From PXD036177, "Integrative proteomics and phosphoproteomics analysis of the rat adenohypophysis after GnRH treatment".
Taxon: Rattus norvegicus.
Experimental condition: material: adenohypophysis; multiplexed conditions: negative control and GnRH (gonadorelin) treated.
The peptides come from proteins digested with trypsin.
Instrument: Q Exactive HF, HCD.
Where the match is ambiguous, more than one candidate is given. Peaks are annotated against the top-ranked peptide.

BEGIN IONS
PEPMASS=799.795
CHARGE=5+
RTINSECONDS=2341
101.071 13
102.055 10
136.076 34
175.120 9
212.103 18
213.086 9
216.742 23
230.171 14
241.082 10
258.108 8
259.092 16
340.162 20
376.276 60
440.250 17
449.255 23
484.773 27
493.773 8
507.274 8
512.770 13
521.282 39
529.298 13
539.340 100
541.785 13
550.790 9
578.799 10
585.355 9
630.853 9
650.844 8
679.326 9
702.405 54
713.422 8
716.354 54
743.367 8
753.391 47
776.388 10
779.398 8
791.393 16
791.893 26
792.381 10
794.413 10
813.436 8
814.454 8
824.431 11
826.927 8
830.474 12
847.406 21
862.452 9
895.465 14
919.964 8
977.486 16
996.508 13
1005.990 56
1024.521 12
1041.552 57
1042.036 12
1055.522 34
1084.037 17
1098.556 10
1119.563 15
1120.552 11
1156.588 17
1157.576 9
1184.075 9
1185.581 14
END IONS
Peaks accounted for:
* 101.071 = imm(Q)
* 102.055 = imm(E)
* 136.076 = imm(Y)
* 212.103 = int(PN)
* 213.086 = int(DP)
* 230.171 = tag ion
* 241.082 = int(EE-H2O)
* 258.108 = int(GAE)
* 259.092 = int(EE)
* 340.162 = int(PNQ)
* 376.276 = y1
* 512.770 = y6-NH3²⁺
* 521.282 = y6²⁺
* 539.340 = y2
* 578.799 = y7²⁺
* 585.355 = b3
* 702.405 = y3
* 713.422 = b4
* 813.436 = y4-NH3
* 814.454 = b5
* 826.927 = b14²⁺
* 830.474 = y4
* 862.452 = b15²⁺
* 919.964 = b16²⁺
* 977.486 = b17²⁺
* 1005.990 = b18²⁺
* 1024.521 = y6-NH3
* 1041.552 = y6
* 1055.522 = b19²⁺
* 1084.037 = b20²⁺
* 1119.563 = b21²⁺
* 1156.588 = y7
* 1184.075 = b22²⁺
Shortlist:
* (+229.16)-QLNQTTAAAATNHTADN(+0.98)GVGAEEETLDPNQYYK(+229.16) | confident
Bonds covered: 18 of 32
Neutral mass: 3993.939 Da
Residues the ladder does not order: Q1-N3, T6-T14, E23-L26, P28-N29